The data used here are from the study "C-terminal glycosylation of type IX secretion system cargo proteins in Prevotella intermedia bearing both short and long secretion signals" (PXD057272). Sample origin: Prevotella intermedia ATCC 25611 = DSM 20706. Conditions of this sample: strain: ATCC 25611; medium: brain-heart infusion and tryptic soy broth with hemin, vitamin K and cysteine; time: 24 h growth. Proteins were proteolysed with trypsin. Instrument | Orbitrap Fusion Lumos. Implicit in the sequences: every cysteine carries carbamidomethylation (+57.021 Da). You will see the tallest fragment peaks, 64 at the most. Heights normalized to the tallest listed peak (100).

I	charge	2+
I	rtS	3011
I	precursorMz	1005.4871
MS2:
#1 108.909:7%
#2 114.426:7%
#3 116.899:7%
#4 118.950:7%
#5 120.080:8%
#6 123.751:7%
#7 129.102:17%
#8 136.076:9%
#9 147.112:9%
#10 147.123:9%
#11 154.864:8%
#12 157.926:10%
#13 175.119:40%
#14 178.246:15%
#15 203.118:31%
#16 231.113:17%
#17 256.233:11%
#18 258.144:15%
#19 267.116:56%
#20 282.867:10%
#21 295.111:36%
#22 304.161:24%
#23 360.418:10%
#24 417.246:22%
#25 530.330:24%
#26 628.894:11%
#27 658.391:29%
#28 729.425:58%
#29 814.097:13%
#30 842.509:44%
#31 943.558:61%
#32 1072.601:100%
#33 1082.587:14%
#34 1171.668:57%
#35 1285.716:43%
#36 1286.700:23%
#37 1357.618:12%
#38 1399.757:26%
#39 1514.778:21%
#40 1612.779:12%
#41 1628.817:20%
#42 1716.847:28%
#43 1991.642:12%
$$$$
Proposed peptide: M[Oxidation]FSNDNNVETLAQLIER (0.50); or M[Oxidation]FSNDNNVETLAQIIER (0.50)
Precursor neutral mass: 2008.960 Da
Annotated peaks for the first candidate: 120.080 (immonium F), 175.119 (y1), 231.113 (b2-CH4SO), 267.116 (a2), 295.111 (b2), 304.161 (y2), 417.246 (y3), 530.330 (y4), 658.391 (y5), 729.425 (y6), 842.509 (y7), 943.558 (y8), 1072.601 (y9), 1171.668 (y10), 1285.716 (y11), 1399.757 (y12), 1514.778 (y13), 1628.817 (y14)